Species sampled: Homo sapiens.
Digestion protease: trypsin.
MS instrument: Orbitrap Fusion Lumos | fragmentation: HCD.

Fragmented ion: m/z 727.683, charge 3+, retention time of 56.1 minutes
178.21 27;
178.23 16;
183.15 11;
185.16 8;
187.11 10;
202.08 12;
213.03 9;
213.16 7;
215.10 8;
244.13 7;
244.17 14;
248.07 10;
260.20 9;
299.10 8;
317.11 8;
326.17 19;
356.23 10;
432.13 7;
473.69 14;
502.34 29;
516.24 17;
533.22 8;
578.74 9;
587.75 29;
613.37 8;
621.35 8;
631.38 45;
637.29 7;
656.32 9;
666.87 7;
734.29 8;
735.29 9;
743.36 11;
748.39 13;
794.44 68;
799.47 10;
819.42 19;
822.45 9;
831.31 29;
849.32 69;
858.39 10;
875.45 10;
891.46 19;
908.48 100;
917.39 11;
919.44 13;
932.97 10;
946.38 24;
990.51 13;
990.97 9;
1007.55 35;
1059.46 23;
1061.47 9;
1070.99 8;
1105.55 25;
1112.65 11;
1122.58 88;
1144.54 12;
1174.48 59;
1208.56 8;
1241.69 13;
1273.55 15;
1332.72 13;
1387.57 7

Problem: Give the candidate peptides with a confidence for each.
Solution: GGSDDSSKDPIDVNYEK(+114.04)LK
Match probability: 98%

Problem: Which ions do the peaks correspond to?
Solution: 187.11 -> internal-DV-CO | 202.08 -> b3 | 215.10 -> internal-DV | 244.13 -> internal-KD | 260.20 -> y2 | 299.10 -> b4-H2O | 317.11 -> b4 | 326.17 -> internal-DPI | 356.23 -> internal-K(+114.04)L | 432.13 -> b5 | 473.69 -> b10²⁺ | 502.34 -> y3 | 578.74 -> b12-H2O²⁺ | 587.75 -> b12²⁺ | 613.37 -> y4-H2O | 631.38 -> y4 | 637.29 -> b13²⁺ | 666.87 -> y10²⁺ | 734.29 -> b8 | 794.44 -> y5 | 831.31 -> b9-H2O | 849.32 -> b9 | 875.45 -> y14²⁺ | 891.46 -> y6-NH3 | 908.48 -> y6 | 932.97 -> y15²⁺ | 946.38 -> b10 | 1007.55 -> y7 | 1059.46 -> b11 | 1105.55 -> y8-NH3 | 1122.58 -> y8 | 1174.48 -> b12 | 1273.55 -> b13 | 1332.72 -> y10

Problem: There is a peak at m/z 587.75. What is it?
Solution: At m/z 587.75: b12²⁺, corresponding to the first 12 residues (GGSDDSSKDPID), charge 2+.